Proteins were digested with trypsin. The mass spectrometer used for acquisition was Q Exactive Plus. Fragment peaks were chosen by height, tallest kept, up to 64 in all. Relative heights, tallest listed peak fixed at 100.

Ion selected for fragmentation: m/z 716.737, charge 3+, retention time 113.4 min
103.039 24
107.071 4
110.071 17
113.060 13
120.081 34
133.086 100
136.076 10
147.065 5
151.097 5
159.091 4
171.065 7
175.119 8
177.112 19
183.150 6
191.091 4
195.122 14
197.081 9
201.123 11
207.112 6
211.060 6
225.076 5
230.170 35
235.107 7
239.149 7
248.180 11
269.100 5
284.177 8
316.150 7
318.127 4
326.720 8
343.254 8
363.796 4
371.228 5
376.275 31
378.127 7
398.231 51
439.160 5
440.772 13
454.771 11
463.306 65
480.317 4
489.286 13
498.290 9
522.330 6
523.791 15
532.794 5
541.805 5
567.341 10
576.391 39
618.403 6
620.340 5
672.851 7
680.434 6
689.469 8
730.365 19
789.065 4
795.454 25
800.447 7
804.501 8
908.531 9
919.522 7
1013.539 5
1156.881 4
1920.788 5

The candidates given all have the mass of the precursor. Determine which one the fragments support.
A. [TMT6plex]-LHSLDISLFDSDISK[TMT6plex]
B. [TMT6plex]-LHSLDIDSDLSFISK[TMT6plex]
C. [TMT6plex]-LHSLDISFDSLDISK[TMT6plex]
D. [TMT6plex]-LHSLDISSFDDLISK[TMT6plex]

D ([TMT6plex]-LHSLDISSFDDLISK[TMT6plex]). The counts of b and y ions that match are 13 for A, 12 for B, 15 for C and 19 for D.

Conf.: confident, 99%
What each peak is: {"Imm-H": 110.07, "Imm-F": 120.08, "int(SL)": 201.12, "int(SF-CO)": 207.11, "cleaved tag": 230.17, "int(SF)": 235.11, "b3^2": 284.18, "int(SLD)": 316.15, "b1": 343.25, "y1": 376.28, "int(FDD)": 378.13, "b5^2": 398.23, "b6^2": 454.77, "y2": 463.31, "b2": 480.32, "b7-H2O^2": 489.29, "b7^2": 498.29, "b8-H2O^2": 532.79, "b8^2": 541.81, "b3": 567.34, "y3": 576.39, "b10^2": 672.85, "b4": 680.43, "y4": 689.47, "b11^2": 730.37, "b5": 795.45, "y5": 804.50, "b6": 908.53, "y6": 919.52}